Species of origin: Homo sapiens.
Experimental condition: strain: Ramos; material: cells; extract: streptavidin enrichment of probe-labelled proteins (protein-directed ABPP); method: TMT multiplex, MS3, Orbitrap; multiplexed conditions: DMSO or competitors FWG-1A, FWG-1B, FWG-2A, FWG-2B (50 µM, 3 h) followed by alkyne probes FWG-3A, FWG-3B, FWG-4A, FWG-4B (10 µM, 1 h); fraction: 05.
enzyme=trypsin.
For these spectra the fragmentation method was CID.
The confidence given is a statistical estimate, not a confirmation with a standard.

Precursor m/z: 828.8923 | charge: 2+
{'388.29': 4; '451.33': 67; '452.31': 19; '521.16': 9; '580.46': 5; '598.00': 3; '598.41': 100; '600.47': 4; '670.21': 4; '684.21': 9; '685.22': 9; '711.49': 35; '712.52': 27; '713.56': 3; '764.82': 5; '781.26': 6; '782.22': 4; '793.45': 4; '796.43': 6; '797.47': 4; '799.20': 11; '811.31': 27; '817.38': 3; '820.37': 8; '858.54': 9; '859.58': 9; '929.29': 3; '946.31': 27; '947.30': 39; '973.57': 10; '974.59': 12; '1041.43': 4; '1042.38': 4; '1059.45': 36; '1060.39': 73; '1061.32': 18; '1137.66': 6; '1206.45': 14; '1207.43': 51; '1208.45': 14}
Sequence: (ac)-SM(ox)EDYDFLFK(tmtpro)
Assignment confidence: 99%
Runners-up: nothing close
Modifications: acetylation on the N-terminus, oxidation on M2 and a TMTpro tag on K10; Elemental formula: C70[13C]7H110N12[15N]2O24S; Calculated monoisotopic mass: 1655.7714 Da; Bonds covered: 6 of 9; Protein's organism: Homo sapiens; Residues the ladder does not order: S1-D4
Peak identities:
{'388.29': 4 ?; '451.33': 67 y(1); '452.31': 19 ?; '521.16': 9 b(4); '580.46': 5 ?; '598.00': 3 ?; '598.41': 100 y(2); '600.47': 4 ?; '670.21': 4 ?; '684.21': 9 b(5); '685.22': 9 ?; '711.49': 35 y(3); '712.52': 27 ?; '713.56': 3 ?; '764.82': 5 ?; '781.26': 6 b(6)-H2O; '782.22': 4 ?; '793.45': 4 ?; '796.43': 6 ?; '797.47': 4 ?; '799.20': 11 ?; '811.31': 27 ?; '817.38': 3 ?; '820.37': 8 precursor-NH3^2; '858.54': 9 y(4); '859.58': 9 ?; '929.29': 3 ?; '946.31': 27 b(7); '947.30': 39 ?; '973.57': 10 y(5); '974.59': 12 y(5) iso1; '1041.43': 4 b(8)-H2O; '1042.38': 4 ?; '1059.45': 36 ?; '1060.39': 73 ?; '1061.32': 18 ?; '1137.66': 6 ?; '1206.45': 14 b(9); '1207.43': 51 ?; '1208.45': 14 ?}